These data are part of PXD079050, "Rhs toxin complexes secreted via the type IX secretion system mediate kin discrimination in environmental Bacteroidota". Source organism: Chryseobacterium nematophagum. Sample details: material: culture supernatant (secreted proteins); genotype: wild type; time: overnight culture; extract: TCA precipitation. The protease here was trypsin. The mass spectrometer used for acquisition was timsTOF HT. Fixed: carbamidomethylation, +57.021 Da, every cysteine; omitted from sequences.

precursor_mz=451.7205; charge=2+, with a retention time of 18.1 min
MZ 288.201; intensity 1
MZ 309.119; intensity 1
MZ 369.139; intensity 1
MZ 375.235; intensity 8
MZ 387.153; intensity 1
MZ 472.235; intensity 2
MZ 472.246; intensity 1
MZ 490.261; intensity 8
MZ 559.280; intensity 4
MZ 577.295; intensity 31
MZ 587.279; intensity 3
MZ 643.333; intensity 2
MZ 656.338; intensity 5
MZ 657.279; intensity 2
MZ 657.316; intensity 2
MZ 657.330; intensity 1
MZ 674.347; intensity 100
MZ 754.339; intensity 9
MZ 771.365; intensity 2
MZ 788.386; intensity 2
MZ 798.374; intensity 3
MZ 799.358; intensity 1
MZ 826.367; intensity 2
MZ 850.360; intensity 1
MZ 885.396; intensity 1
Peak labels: [(288.201, "y2"), (375.235, "y3"), (490.261, "y4"), (577.295, "y5"), (674.347, "y6"), (788.386, "y7"), (472.246, "y4-H2O"), (559.280, "y5-H2O"), (656.338, "y6-H2O"), (657.316, "y6-NH3"), (771.365, "y7-NH3"), (309.119, "b3-NH3"), (387.153, "internal-PSN[Deamidated]S")]
Best match: NNPSN[Deamidated]SIR
Assignment confidence: firm
Formula: C35H59N13O15 | Calculated mass: 901.4254 Da | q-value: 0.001 | Precursor neutral mass: 901.426 Da